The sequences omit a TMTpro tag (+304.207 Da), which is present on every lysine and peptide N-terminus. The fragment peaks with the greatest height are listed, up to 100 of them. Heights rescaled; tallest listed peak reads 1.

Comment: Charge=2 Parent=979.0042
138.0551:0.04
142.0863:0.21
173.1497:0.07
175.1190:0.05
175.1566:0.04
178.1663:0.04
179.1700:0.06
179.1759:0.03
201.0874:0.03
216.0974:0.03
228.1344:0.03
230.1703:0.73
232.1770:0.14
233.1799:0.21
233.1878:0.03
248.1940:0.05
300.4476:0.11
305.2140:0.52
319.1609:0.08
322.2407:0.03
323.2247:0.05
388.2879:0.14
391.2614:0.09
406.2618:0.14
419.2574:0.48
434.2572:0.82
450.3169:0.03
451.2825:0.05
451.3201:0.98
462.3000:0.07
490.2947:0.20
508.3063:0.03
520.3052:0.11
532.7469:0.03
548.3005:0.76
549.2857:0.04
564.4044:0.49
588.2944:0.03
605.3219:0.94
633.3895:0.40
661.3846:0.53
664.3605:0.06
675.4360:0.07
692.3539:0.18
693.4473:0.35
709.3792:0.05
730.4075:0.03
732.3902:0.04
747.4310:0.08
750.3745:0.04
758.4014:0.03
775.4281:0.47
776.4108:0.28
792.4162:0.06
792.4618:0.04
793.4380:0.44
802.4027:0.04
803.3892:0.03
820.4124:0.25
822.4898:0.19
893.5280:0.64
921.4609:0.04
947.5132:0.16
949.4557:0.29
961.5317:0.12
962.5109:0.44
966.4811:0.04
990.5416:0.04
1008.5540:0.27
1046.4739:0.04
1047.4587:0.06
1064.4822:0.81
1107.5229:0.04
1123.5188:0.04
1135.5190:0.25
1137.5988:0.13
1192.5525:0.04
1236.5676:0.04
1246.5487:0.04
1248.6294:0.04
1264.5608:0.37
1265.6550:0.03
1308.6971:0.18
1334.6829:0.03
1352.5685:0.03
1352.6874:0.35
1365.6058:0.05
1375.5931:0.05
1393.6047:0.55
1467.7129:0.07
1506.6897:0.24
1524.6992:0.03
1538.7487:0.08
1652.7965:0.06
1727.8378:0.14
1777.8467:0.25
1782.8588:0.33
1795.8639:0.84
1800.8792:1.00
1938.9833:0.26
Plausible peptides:
#1 NADSQEDAEELK: 0.99
Modified residues: only the fixed ones
Formula: C69[13C]14H135N17[15N]4O32
Calculated mass: 1955.9933 Da
Error: +0.3 ppm
Bond coverage: 11 of 11
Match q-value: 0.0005
Protein: Junctional cadherin 5-associated protein (JCAD, Q9P266)
Protein positions: 1278-1289
Taxon: Homo sapiens
Measured neutral mass: 1955.994 Da
Peak annotations: 201.0874 -> internal AE, 216.0974 -> internal SQ, 305.2140 -> whole tag, 391.2614 -> a1, 419.2574 -> b1, 451.3201 -> y1, 462.3000 -> a2, 490.2947 -> b2, 564.4044 -> y2, 588.2944 -> b3-NH3, 605.3219 -> b3, 664.3605 -> a4, 675.4360 -> y3-H2O, 692.3539 -> b4, 693.4473 -> y3, 792.4162 -> a5, 802.4027 -> b5-H2O, 803.3892 -> b5-NH3, 820.4124 -> b5, 822.4898 -> y4, 893.5280 -> y5, 921.4609 -> a6, 949.4557 -> b6, 990.5416 -> y6-H2O, 1008.5540 -> y6, 1046.4739 -> b7-H2O, 1047.4587 -> b7-NH3, 1064.4822 -> b7, 1107.5229 -> a8, 1135.5190 -> b8, 1137.5988 -> y7, 1236.5676 -> a9, 1246.5487 -> b9-H2O, 1248.6294 -> y8-NH3, 1264.5608 -> b9, 1265.6550 -> y8, 1334.6829 -> y9-H2O, 1352.6874 -> y9, 1365.6058 -> a10, 1375.5931 -> b10-H2O, 1393.6047 -> b10, 1467.7129 -> y10, 1506.6897 -> b11, 1538.7487 -> y11

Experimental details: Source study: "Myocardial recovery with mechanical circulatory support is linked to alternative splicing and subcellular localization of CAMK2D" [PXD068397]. The specimen is from Homo sapiens. The protease here was trypsin. Spectra were acquired on Q Exactive HF-X. The peak lists were processed by MaxQuant, which moves fragments of known charge to their 1+ m/z.